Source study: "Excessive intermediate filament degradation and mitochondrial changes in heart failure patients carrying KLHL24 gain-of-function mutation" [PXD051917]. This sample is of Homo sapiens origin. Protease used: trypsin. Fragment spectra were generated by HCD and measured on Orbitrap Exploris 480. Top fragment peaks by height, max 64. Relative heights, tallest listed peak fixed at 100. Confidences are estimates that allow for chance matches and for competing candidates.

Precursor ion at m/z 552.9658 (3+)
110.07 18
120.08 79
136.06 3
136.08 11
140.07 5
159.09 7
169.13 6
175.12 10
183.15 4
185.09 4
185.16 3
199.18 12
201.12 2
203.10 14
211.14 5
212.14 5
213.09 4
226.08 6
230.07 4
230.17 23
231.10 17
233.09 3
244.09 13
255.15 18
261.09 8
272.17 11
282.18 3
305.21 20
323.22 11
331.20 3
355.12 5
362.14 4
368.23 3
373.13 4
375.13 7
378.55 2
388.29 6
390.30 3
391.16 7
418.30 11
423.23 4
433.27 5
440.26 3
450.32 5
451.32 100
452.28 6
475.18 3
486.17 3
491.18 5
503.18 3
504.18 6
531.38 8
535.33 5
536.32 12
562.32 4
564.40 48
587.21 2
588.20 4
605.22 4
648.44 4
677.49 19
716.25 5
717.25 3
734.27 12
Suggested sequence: TEMENEFVLIK[TMTpro]
Certainty: 99%
Alternative assignments: -
PTMs: a TMTpro tag on K11
Bonds covered: 8 of 10
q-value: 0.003
Protein match: Keratin, type II cytoskeletal 8 (KRT8, P05787)
Organism: Homo sapiens
Observed mass: 1655.876 Da
Stretches of unproven order: T1-E2, F7-V8
Peak labels:
451.32 → y1 +K[TMTpro]
564.40 → y2 +I
677.49 → y3 +L
231.10 → b2 +TE
362.14 → b3 +M
491.18 → b4 +E
605.22 → b5 +N
734.27 → b6 +E
213.09 → b2-H2O
587.21 → b5-H2O
588.20 → b5-NH3
716.25 → b6-H2O
717.25 → b6-NH3
203.10 → a2
226.08 → internal EN-H2O
233.09 → internal EM-CO
244.09 → internal EN
261.09 → internal EM
355.12 → internal ENE-H2O
373.13 → internal ENE
375.13 → internal MEN
391.16 → internal NEF
504.18 → internal EMEN
120.08 → immonium F
305.21 → tag ion